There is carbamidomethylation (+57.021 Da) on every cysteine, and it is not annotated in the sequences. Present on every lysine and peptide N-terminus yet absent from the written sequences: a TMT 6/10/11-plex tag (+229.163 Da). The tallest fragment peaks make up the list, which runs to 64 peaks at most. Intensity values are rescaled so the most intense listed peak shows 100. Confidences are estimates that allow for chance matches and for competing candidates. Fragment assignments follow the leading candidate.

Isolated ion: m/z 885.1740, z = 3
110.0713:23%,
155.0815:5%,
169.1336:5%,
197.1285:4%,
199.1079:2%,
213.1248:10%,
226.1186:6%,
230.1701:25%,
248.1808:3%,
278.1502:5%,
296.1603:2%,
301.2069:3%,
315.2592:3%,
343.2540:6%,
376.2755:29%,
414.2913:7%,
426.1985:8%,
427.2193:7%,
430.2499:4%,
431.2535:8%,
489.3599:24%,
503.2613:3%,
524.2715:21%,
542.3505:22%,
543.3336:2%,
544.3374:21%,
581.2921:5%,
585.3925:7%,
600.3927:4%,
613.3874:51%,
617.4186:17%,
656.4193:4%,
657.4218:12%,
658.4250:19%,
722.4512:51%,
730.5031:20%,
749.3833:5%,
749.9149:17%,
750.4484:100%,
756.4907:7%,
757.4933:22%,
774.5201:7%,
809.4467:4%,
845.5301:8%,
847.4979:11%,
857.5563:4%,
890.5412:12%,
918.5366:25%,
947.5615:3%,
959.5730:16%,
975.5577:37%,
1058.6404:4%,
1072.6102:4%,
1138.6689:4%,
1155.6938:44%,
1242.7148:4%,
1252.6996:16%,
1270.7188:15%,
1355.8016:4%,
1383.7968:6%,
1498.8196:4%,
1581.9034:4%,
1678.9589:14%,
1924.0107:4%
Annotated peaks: 376.2755 y1; 489.3599 y2; 617.4186 y3; 730.5031 y4; 845.5301 y5; 959.5730 y6; 1058.6404 y7; 1155.6938 y8; 1581.9034 y12; 1678.9589 y13; 343.2540 b1; 414.2913 b2; 542.3505 b3; 613.3874 b4; 750.4484 b5; 847.4979 b6; 918.5366 b7; 975.5577 b8; 1072.6102 b9; 1270.7188 b11; 1383.7968 b12; 1498.8196 b13; 749.9149 b13(2+); 1924.0107 b17; 600.3927 y3-17; 1138.6689 y8-17; 1252.6996 b11-18; 315.2592 a1; 585.3925 a4; 722.4512 a5; 890.5412 a7; 947.5615 a8; 1242.7148 a11; 1355.8016 a12; 155.0815 int. GP; 169.1336 int. PV-28; 197.1285 int. PV; 199.1079 int. PT; 226.1186 int. PAG; 278.1502 int. PPT-18; 296.1603 int. PPT; 426.1985 int. DPVN; 427.2193 int. PTLD; 524.2715 int. PPTLD; 110.0713 imm(H); 230.1701 tag ion
Ranking: {"LAQAHPAGPPTLDPVNDLQLK": 0.99}
PTMs: only the fixed ones | Calculated monoisotopic mass: 2652.5005 Da | Mass error: -0.1 ppm | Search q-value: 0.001 | Observed mass: 2652.500 Da

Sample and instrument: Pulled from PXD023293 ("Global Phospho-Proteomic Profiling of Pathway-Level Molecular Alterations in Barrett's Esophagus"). Sample: Homo sapiens. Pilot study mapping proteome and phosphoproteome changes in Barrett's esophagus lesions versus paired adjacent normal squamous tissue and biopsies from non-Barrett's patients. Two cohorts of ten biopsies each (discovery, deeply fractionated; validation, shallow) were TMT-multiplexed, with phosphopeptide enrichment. Recorded for this sample: material: esophageal biopsy; multiplexed: Barrett's esophagus, paired adjacent normal and non-Barrett's control biopsies. The protein sample was treated with trypsin for digestion. Measured on Q Exactive HF-X. Where isotope peaks gave a fragment's charge, it was converted to its singly charged m/z.